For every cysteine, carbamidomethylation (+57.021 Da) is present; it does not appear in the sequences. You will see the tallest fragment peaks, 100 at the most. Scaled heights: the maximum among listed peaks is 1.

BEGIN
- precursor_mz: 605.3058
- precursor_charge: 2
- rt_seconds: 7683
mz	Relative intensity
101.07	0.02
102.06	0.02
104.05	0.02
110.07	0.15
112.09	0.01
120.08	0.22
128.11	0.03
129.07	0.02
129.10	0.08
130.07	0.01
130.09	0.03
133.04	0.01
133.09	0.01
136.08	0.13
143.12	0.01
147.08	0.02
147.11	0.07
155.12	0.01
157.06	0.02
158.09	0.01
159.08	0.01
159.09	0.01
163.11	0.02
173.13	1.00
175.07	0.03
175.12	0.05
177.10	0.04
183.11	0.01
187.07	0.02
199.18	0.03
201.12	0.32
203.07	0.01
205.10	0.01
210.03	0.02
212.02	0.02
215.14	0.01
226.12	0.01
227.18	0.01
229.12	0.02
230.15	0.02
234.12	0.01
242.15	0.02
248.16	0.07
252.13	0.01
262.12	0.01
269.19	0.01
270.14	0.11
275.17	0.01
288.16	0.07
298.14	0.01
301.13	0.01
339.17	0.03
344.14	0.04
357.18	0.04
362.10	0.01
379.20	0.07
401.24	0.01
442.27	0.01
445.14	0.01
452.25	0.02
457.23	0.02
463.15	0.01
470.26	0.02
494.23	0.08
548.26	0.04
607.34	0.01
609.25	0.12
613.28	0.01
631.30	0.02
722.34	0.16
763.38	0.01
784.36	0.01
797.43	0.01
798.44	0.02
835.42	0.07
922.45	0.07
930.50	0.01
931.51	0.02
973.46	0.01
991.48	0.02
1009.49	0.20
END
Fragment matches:
y1+ +K: 147.11
y2+ +T: 248.16
y3+ +M: 379.20
y4+ +D: 494.23
y5+ +D: 609.25
y6+ +L: 722.34
y7+ +L: 835.42
y8+ +S: 922.45
y9+ +S: 1009.49
b2+ +SL: 201.12
b3+ +S: 288.16
y1-H2O+: 129.10
y1-NH3+: 130.09
y2-H2O+: 230.15
y9-H2O+: 991.48
b2-H2O+: 183.11
b3-H2O+: 270.14
b4-H2O+: 357.18
b5-H2O+: 470.26
a2+: 173.13
int. SS-CO: 147.08
int. SS-H2O: 157.06
int. SS: 175.07
int. LL-CO: 199.18
int. LL: 227.18
int. LD: 229.12
int. LDD: 344.14
int. DDM: 362.10
int. LSSL: 401.24
int. LLDD: 457.23
int. DDMT: 463.15
M immonium: 104.05
Best hit: SLSSLLDDMTK
Certainty: firm, 99%
Modified residues: none
Formula: C50H88N12O20S
Monoisotopic mass: 1208.5959 Da
Precursor mass error: +1.0 ppm
Share of listed intensity explained: 69%
Backbone bonds with an ion: 9 of 10
Source protein: Zyxin (ZYX, Q15942)
Location: 150-160
Organism: Homo sapiens
Observed mass: 1208.597 Da
Residues the ladder does not order: S1-L2

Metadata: Sample: Homo sapiens. Fragmentation method: HCD.